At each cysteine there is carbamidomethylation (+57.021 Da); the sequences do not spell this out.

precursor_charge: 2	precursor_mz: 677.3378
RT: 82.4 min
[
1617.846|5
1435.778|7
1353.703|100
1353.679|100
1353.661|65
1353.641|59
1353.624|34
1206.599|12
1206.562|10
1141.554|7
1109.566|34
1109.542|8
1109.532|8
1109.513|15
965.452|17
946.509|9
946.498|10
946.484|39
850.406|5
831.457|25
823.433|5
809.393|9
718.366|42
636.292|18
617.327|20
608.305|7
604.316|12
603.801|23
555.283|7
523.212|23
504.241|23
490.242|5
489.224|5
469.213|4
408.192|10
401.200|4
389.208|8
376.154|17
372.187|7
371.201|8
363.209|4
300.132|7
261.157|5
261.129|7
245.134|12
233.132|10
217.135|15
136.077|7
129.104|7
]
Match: FPYDITIDQNK
ID confidence: confident
Not ruled out: none found
Mods: none | Formula: C62H92N14O20 | Monoisotopic mass: 1352.6612 Da | Mass error: -0.1 ppm | Intensity explained: 44% | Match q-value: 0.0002 | Organism: Fasciola hepatica | Neutral mass: 1352.661 Da
Fragment assignments:
y(1)-18: 129.104
imm. Y: 136.077
a(2): 217.135
y(2): 261.157
y(3)-18: 371.201
y(3)-17: 372.187
y(3): 389.208
b(3): 408.192
y(4): 504.241
b(4): 523.212
y(9)(2+): 555.283
y(10)(2+): 603.801
a(5): 608.305
y(5): 617.327
b(5): 636.292
y(6): 718.366
y(7): 831.457
y(8): 946.484
b(8): 965.452
y(9): 1109.542
y(10): 1206.599
p: 1353.661

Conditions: Taxonomy: Fasciola hepatica. The sample: material: extracellular vesicles from excretory-secretory products; time: adult stage, 5 h culture; extract: gravity flow dialysis isolation. Proteins were digested with trypsin.